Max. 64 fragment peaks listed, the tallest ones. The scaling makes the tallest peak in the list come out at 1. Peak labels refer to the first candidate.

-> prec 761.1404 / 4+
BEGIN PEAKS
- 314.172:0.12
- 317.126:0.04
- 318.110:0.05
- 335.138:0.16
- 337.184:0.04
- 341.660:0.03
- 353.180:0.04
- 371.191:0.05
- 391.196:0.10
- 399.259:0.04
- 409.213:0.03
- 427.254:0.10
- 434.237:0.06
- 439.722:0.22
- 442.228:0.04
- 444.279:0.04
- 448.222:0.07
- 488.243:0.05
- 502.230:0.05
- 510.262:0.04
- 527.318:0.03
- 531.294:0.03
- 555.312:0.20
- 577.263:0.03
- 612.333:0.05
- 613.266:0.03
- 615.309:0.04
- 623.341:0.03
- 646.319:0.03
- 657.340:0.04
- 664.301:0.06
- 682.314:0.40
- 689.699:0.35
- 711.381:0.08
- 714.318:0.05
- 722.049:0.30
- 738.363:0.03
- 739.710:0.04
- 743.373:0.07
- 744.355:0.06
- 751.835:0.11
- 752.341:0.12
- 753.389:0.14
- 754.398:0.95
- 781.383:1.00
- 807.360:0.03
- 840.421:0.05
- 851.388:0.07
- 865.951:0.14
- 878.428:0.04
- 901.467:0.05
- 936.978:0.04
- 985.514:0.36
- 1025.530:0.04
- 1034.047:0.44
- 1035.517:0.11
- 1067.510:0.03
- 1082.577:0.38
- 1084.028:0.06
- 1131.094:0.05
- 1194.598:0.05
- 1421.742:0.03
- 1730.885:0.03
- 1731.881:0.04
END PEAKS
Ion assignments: 623.34 (y5), 738.36 (y6), 1194.60 (y10), 1421.74 (y12), 711.38 (y12^2+), 1730.89 (y15), 865.95 (y15^2+), 901.47 (y16^2+), 936.98 (y17^2+), 985.51 (y18^2+), 657.34 (y18^3+), 1034.05 (y19^2+), 689.70 (y19^3+), 1082.58 (y20^2+), 722.05 (y20^3+), 1131.09 (y21^2+), 754.40 (y21^3+), 409.21 (b4), 510.26 (b5), 682.31 (b7), 341.66 (b7^2+), 781.38 (b8), 391.20 (b8^2+), 878.43 (b9), 439.72 (b9^2+), 488.24 (b10^2+), 753.39 (b16^2+), 1025.53 (y19-NH3^2+), 664.30 (b7-H2O), 337.18 (int(PPAA)), 434.24 (int(PPPAA)), 531.29 (int(PPPPAA)), 1731.88 (y15 13C)
Putative IDs:
1) HASLTGDVPPPPAAPPDVKAEQKDLESFK: 90%
PTMs: none | Formula: C136H213N35O44 | Error: -5.9 ppm | Organism: Myxococcus xanthus

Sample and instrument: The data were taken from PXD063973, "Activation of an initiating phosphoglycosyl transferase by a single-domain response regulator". Sample species: Myxococcus xanthus DK 1622. Sample conditions: strain: DK1622 background; material: cells. Enzyme: trypsin. Acquired on Orbitrap Exploris 480 with HCD.